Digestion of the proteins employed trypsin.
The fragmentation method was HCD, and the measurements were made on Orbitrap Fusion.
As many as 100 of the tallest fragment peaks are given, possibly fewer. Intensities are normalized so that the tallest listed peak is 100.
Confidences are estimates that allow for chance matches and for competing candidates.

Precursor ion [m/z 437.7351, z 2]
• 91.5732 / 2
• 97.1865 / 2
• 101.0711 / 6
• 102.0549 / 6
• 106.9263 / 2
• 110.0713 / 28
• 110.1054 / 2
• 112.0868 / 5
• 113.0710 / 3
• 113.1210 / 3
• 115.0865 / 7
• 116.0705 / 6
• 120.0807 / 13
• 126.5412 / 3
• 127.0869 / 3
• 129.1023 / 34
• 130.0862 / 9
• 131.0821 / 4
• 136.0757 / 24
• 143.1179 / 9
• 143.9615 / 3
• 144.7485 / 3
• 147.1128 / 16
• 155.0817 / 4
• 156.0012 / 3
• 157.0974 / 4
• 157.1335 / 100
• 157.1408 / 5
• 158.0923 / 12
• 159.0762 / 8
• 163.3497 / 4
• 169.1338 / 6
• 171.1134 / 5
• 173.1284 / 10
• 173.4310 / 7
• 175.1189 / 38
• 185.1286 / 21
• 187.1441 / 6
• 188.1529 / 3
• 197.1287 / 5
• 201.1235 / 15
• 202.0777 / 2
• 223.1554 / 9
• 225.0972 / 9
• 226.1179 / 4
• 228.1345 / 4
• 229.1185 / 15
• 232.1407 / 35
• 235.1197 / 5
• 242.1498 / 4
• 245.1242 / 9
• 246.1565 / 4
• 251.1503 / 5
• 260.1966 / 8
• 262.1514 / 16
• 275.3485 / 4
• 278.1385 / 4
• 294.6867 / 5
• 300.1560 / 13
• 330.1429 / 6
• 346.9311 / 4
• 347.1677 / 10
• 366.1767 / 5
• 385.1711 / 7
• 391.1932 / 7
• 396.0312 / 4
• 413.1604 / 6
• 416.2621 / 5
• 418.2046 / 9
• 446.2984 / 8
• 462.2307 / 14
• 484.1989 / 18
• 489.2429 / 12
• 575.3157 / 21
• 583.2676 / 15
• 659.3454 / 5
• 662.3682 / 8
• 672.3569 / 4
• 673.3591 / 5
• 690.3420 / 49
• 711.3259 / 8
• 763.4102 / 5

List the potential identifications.
1. AIDLAESR (firm, 99%)

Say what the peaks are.
102.0549 [imm E] | 112.0868 [imm R-NH3] | 157.1335 [a2] | 158.0923 [y1-NH3] | 175.1189 [y1] | 185.1286 [b2] | 245.1242 [y2-NH3] | 262.1514 [y2] | 300.1560 [b3] | 391.1932 [y3] | 462.2307 [y4] | 575.3157 [y5] | 690.3420 [y6]

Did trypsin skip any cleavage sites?
It has none.

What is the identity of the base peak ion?
The ion a2 accounts for m/z 157.1335: the first 2 residues (AI), charge 1+, minus CO.

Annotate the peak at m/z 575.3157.
For m/z 575.3157, the assignment is y5: the last 5 residues (LAESR), charge 1+.

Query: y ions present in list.
y1, y2, y3, y4, y5 and y6.